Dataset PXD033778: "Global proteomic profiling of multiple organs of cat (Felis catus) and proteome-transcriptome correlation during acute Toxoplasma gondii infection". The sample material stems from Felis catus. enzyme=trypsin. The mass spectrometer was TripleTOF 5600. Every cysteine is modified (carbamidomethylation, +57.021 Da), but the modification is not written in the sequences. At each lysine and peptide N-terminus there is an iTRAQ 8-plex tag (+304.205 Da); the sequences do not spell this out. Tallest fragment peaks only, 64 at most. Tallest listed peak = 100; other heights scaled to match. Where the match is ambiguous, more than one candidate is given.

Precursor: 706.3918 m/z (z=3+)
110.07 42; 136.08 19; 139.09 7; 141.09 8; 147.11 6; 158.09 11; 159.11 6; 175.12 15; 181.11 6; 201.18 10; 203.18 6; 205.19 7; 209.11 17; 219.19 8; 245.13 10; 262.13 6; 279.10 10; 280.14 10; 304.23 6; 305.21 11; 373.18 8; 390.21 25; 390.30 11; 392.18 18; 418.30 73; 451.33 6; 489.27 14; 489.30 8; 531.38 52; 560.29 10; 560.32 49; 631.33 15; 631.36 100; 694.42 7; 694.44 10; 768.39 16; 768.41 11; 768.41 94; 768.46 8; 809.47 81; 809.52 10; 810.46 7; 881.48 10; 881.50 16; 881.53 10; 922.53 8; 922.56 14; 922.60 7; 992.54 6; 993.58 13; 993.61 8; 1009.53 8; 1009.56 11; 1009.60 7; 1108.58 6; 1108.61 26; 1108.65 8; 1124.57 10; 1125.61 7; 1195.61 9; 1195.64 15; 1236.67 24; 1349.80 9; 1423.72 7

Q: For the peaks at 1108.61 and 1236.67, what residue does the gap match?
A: The gap equals 128.06 and corresponds to glutamine (Q), which has a residue mass of 128.06.

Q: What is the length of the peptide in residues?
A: Residue count: 17.

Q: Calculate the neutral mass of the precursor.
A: 2116.154 Da = 3 × (m/z − 1.00728).

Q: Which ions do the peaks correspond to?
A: 175.12: y1 +R | 390.21: y4 +GAS | 489.27: y5 +V | 560.32: y6 +A | 631.36: y7 +A | 768.41: y8 +H | 881.50: y9 +L | 1009.56: y10 +Q | 1124.57: y11 +D | 1195.61: y12 +A | 1423.72: y14 +DL | 418.30: b1 +L | 531.38: b2 +L | 694.44: b3 +Y | 809.47: b4 +D | 922.56: b5 +L | 993.58: b6 +A | 1108.61: b7 +D | 1236.67: b8 +Q | 158.09: y1-NH3 | 245.13: y2-NH3 | 373.18: y4-NH3 | 992.54: y10-NH3 | 390.30: a1 | 392.18: internal-LYD | 110.07: H immonium | 136.08: Y immonium

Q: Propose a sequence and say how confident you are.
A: LLYDLADQLHAAVGASR
Confidence in the match: near certain

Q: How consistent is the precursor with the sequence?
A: We calculate m/z 706.3934, so the error is -2.3 ppm.

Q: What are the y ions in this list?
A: y1, y4, y5, y6, y7, y8, y9, y10, y11, y12 and y14.